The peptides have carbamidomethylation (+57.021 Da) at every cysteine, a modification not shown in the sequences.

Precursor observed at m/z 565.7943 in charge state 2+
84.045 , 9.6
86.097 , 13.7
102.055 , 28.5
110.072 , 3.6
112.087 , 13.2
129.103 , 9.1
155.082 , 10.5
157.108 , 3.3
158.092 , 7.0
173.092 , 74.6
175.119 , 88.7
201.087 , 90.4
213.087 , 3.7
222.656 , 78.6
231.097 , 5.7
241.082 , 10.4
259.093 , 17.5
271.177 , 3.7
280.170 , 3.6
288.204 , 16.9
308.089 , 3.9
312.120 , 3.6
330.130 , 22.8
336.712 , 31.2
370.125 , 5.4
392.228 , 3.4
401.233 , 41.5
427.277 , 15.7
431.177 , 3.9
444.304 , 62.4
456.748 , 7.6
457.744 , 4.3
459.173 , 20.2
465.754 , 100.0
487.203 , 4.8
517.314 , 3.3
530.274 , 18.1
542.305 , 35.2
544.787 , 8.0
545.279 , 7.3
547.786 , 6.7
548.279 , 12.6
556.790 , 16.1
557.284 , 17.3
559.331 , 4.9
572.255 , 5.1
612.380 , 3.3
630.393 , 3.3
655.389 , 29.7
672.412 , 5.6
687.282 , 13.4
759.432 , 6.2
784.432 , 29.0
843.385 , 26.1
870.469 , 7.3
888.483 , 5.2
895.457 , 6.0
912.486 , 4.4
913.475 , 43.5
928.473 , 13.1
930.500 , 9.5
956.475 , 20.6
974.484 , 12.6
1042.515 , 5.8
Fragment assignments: 175.119 [y1 +R] | 288.204 [y2 +I] | 444.304 [y3 +R] | 559.331 [y4 +D] | 280.170 [y4(2+)] | 672.412 [y5 +L] | 336.712 [y5(2+)] | 401.233 [y6(2+) +E] | 930.500 [y7 +E] | 465.754 [y7(2+)] | 530.274 [y8(2+) +E] | 201.087 [b2 +AE] | 330.130 [b3 +E] | 459.173 [b4 +E] | 572.255 [b5 +L] | 687.282 [b6 +D] | 843.385 [b7 +R] | 956.475 [b8 +I] | 157.108 [y1-H2O] | 158.092 [y1-NH3] | 271.177 [y2-NH3] | 427.277 [y3-NH3] | 542.305 [y4-NH3] | 655.389 [y5-NH3] | 784.432 [y6-NH3] | 392.228 [y6-H2O(2+)] | 912.486 [y7-H2O] | 913.475 [y7-NH3] | 456.748 [y7-H2O(2+)] | 1042.515 [y8-NH3] | 312.120 [b3-H2O] | 173.092 [a2] | 431.177 [a4] | 928.473 [a8] | 556.790 [parent-H2O(2+)] | 557.284 [parent-NH3(2+)] | 231.097 [internal EE-CO] | 241.082 [internal EE-H2O] | 259.093 [internal EE] | 487.203 [internal EELD] | 84.045 [Imm-E-H2O] | 86.097 [Imm-L/I] | 102.055 [Imm-E] | 112.087 [Imm-R-NH3]
Interpretation: AEEELDRIR [secure]
PTMs: none
Elemental formula: C46H79N15O18
Monoisotopic mass: 1129.5728 Da
Precursor mass error: +1.1 ppm
Matched intensity: 83%
Backbone bonds with an ion: 8 of 8
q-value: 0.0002
Observed mass: 1129.574 Da
Residues the ladder does not order: none

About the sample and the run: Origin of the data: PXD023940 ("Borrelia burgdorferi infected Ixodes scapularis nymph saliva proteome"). The study identifies saliva proteins secreted by Ixodes scapularis nymph ticks, uninfected or infected with Borrelia burgdorferi, to find candidates linked to Lyme disease transmission. Saliva was collected non-invasively from unfed nymphs, from nymphs fed on rabbits every 12 h through 72 h, and from replete-fed nymphs. Each time point was analysed by LC-MS/MS in triplicate. Recorded for this sample: organism: Ixodes scapularis; material: saliva. Proteins were cut into peptides with trypsin. Tandem mass spectra were obtained on Q Exactive.